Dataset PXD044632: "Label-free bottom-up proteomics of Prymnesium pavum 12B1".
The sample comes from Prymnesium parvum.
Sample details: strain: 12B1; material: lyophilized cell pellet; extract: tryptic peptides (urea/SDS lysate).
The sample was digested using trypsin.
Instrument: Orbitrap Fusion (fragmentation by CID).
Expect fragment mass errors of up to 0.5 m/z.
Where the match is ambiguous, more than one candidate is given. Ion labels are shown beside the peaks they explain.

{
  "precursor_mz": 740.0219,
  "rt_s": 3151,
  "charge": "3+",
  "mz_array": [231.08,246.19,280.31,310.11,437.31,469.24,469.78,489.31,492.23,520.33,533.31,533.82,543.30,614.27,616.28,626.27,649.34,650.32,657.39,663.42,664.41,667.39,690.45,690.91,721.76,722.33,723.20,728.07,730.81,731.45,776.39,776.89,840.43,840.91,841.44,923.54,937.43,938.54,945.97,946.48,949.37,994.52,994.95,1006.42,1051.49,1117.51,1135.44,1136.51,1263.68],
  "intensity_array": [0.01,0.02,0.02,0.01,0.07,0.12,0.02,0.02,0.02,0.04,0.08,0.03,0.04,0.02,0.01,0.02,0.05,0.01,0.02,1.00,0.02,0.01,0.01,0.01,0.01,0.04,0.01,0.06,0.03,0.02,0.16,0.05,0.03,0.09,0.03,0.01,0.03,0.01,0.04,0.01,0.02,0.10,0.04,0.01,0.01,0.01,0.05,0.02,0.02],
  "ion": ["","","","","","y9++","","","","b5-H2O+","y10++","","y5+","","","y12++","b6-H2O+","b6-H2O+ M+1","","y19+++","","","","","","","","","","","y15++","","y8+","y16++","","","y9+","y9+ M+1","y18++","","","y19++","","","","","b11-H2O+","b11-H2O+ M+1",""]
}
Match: ETPPLEGDQGEKPPEAPAEAR
Confidence: confident, 99%
Calculated mass: 2217.0550 Da | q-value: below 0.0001 | Species: Prymnesium parvum | Precursor neutral mass: 2217.044 Da | Order not fixed by the main ion series: E1-T2, P4-L5, G7-Q9, G10-E11, P14-A16, P17-R21